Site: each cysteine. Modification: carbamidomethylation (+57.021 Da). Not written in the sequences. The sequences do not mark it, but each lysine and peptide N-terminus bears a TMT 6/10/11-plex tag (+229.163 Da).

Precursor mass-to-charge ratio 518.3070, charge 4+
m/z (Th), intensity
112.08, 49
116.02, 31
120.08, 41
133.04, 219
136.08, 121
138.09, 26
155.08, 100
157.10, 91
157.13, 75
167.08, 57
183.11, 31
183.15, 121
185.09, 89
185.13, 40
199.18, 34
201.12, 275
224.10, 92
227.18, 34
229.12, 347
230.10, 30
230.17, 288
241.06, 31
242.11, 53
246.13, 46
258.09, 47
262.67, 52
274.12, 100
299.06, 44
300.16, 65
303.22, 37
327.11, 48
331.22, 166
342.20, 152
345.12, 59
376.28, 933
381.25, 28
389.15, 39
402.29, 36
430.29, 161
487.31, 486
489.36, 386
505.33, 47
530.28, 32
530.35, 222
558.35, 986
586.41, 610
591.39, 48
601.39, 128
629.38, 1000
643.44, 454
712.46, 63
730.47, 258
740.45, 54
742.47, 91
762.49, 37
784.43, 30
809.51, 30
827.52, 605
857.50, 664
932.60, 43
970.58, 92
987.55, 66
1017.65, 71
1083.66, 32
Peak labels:
133.04: immonium C(cam)
155.08: int(GP)
157.10: int(VG)
157.13: int(AL-28)
167.08: int(PS-18)
185.09: int(PS)
185.13: int(AL)
199.18: int(IL-28)
201.12: int(LD-28)
224.10: int(PSG-18)
227.18: int(IL)
229.12: int(LD)
230.10: int(CP-28)
230.17: whole tag
242.11: int(PSG)
246.13: int(LC-28)
258.09: int(CP)
274.12: int(LC)
300.16: int(ALD)
303.22: a1
327.11: int(CPS-18)
331.22: b1
342.20: int(LDI)
345.12: int(CPS)
376.28: y1
402.29: a2
430.29: b2
487.31: b3
489.36: y2
530.35: a4
558.35: b4
586.41: y3
601.39: a5
629.38: b5
643.44: y4
712.46: y5-18
730.47: y5
742.47: b6
809.51: y6-18
827.52: y6
857.50: b7
970.58: b8
987.55: y7
1083.66: b9
Candidate peptides: {"TVGAALDILCPSGPIK": 0.99}
Modifications: only the fixed ones
Explained intensity: 91%
Bond coverage: 15 of 15
Source protein: Beta-galactosidase (GLB1, P16278)
Residues: 384-399
Observed mass: 2069.199 Da

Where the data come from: The sample under study is from Homo sapiens. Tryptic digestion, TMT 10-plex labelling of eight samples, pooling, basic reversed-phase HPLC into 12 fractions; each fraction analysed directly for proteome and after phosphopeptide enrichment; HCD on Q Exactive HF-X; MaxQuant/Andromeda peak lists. Peptides were produced with trypsin as the protease. Recorded on Q Exactive HF-X. Charge deconvolution was applied to those fragments whose charge was readable.